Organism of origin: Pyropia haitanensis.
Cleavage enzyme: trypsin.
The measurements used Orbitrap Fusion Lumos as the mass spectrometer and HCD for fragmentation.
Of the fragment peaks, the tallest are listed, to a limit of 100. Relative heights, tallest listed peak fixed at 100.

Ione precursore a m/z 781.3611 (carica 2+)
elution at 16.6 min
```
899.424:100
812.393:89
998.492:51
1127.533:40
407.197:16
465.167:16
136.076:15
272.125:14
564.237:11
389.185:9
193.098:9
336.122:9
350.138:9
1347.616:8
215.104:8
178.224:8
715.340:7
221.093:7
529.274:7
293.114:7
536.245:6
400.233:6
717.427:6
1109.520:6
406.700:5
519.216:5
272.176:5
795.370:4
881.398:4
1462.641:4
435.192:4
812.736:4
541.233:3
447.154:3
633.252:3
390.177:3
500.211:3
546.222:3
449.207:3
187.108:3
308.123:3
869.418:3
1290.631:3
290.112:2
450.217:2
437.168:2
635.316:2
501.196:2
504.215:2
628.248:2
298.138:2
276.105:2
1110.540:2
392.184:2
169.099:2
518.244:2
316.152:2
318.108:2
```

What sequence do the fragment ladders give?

The precursor appears at m/z 781.3611 with charge 2+; its neutral mass is 1560.708 Da.

y series, C-terminal end first, starting from the mass of water plus a proton (19.018):
y2 272.176: +253.158 = a gap that could be P + R
y3 400.233: +128.057 = Q
y4 529.274: +129.041 = E
y 715.340: +186.066 = a gap that could be W, or A + D, or E + G
y 812.393: +97.053 = P
y 899.424: +87.031 = S
y 998.492: +99.068 = V
y 1127.533: +129.041 = E
y 1347.616: +220.083 = a gap that could be G + Y
y 1462.641: +115.025 = D
MH+ - last y ion: 99.07 = V

b series, read from the N-terminus, beginning at a proton (1.007):
b2 215.104: +214.097 = a gap that could be D + V
b3 272.125: +57.021 = G
b4 435.192: +163.067 = Y
b5 564.237: +129.045 = E

Partial sequence: VDGYEVSP<gap 186.066>EQ<gap 253.158>.

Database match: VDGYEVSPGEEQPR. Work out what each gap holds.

GE accounts for the 186.066 gap (calc. 186.064).
PR accounts for the 253.158 gap (calc. 253.154).
Its calculated mass is 1560.706 Da, and the precursor gives 1560.708.

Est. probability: 0.99
Peak annotations: 272.176 [y2 +PR]; 400.233 [y3 +Q]; 529.274 [y4 +E]; 715.340 [y6 +GE]; 812.393 [y7 +P]; 406.700 [y7^2+]; 899.424 [y8 +S]; 450.217 [y8^2+]; 998.492 [y9 +V]; 1127.533 [y10 +E]; 1347.616 [y12 +GY]; 1462.641 [y13 +D]; 215.104 [b2 +VD]; 272.125 [b3 +G]; 435.192 [b4 +Y]; 564.237 [b5 +E]; 795.370 [y7-17]; 881.398 [y8-18]; 1109.520 [y10-18]; 546.222 [b5-18]; 187.108 [a2]; 407.197 [a4]; 193.098 [internal GY-28]; 221.093 [internal GY]; 293.114 [internal YE]; 298.138 [internal EVS-18]; 316.152 [internal EVS]; 336.122 [internal DGY]; 350.138 [internal GYE]; 392.184 [internal YEV]; 449.207 [internal GYEV]; 465.167 [internal DGYE]; 136.076 [immonium Y]